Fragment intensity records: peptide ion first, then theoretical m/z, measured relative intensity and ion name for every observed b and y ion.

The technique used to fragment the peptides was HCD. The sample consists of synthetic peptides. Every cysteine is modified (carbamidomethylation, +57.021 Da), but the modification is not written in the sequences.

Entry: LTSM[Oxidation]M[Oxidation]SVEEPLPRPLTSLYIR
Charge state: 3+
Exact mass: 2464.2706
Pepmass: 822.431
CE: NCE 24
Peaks
[175.119,485] "y1",[215.139,2555] "b2",[302.171,230] "b3",[449.206,953] "b4",[596.242,838] "b5",
[608.364,2378] "y10++",[683.274,258] "b6",[713.432,10000] "y12++",[777.954,5085] "y13++",[842.475,9377] "y14++",
[892.009,3802] "y15++",[911.385,385] "b8",[935.525,8643] "y16++",[962.567,487] "y8",[1009.043,6849] "y17++",
[1040.427,593] "b9",[1082.561,1087] "y18++",[1126.077,3352] "y19++",[1176.601,325] "y20++"

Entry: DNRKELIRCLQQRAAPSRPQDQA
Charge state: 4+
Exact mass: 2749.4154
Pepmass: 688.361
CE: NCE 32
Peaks
[449.723,1450] "y8++",[513.296,2659] "b8++",[558.252,1174] "y5",[570.978,3457] "b13+++",[643.316,4033] "b5",
[650.687,1407] "b16+++",[679.697,2043] "b17+++",[703.376,10000] "y18+++",[713.883,2742] "b11++",[783.411,1810] "y14++",
[789.089,2266] "y20+++",[863.426,3745] "y15++",[898.438,3799] "y8",[969.475,1660] "y9",[1040.512,1637] "y10"

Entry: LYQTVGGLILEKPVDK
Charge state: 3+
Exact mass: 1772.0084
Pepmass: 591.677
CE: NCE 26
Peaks
[147.113,439] "y1",[262.140,200] "y2",[277.155,2712] "b2",[358.203,90] "y6++",[405.213,1041] "b3",
[414.745,177] "y7++",[458.261,1008] "y4",[471.287,337] "y8++",[506.261,250] "b4",[556.340,707] "y10++",
[584.850,4551] "y11++",[586.356,867] "y5",[634.385,2903] "y12++",[684.909,7432] "y13++",[715.398,842] "y6",
[748.938,10000] "y14++",[828.483,1642] "y7",[830.469,2898] "y15++",[941.567,1032] "y8",[1168.694,770] "y11",
[1267.762,144] "y12"

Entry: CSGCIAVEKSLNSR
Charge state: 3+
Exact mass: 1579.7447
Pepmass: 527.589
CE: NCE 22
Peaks
[175.119,306] "y1",[248.070,1896] "b2",[305.091,417] "b3",[352.706,693] "y6++",[376.194,249] "y3",
[417.227,898] "y7++",[466.762,969] "y8++",[489.278,302] "y4",[502.280,3159] "y9++",[558.822,1816] "y10++",
[576.310,1614] "y5",[578.206,286] "b5",[603.286,205] "b11++",[638.838,1144] "y11++",[649.243,431] "b6",
[667.348,10000] "y12++",[704.405,346] "y6",[710.864,3481] "y13++",[748.312,246] "b7",[833.448,528] "y7",
[877.354,219] "b8"

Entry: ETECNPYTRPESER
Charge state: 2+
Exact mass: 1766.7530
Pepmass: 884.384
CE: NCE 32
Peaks
[175.119,7573] "y1",[391.194,7080] "y3",[567.781,4148] "y9++",[617.289,8164] "y5",[624.802,1648] "y10++",
[704.817,10000] "y11++",[773.390,1179] "y6",[819.862,8530] "y13++",[1151.479,2462] "b9",[1377.574,3628] "b11",
[1593.649,2781] "b13"

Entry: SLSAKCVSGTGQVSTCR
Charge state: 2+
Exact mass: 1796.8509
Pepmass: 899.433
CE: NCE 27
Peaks
[175.119,637] "y1",[201.123,867] "b2",[288.155,707] "b3",[359.193,919] "b4",[487.287,1149] "b5",
[523.229,2346] "y4",[622.298,769] "y5",[647.318,3267] "b6",[720.340,3145] "y13++",[746.387,2595] "b7",
[755.859,1831] "y14++",[799.375,4707] "y15++",[807.378,2114] "y7",[833.419,1476] "b8",[890.440,6128] "b9",
[908.425,820] "y8",[965.447,4336] "y9",[991.488,694] "b10",[1052.479,8530] "y10",[1151.547,3535] "y11",
[1275.636,916] "b13",[1311.578,10000] "y12",[1439.673,1071] "y13"

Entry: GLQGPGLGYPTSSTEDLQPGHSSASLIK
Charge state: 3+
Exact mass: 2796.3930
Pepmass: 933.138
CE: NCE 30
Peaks
[147.113,637] "y1",[171.113,536] "b2",[260.197,504] "y2",[299.171,1226] "b3",[356.193,1715] "b4",
[421.740,399] "y8++",[498.777,2367] "y10++",[623.351,1267] "b7",[676.862,370] "y13++",[705.414,718] "y7",
[843.436,1277] "b9",[878.939,454] "y17++",[977.989,8438] "y19++",[996.547,10000] "y10",[1059.521,1235] "y20++",
[1088.032,3467] "y21++",[1221.611,2322] "y24++",[1237.690,620] "y12",[1250.122,2015] "y25++"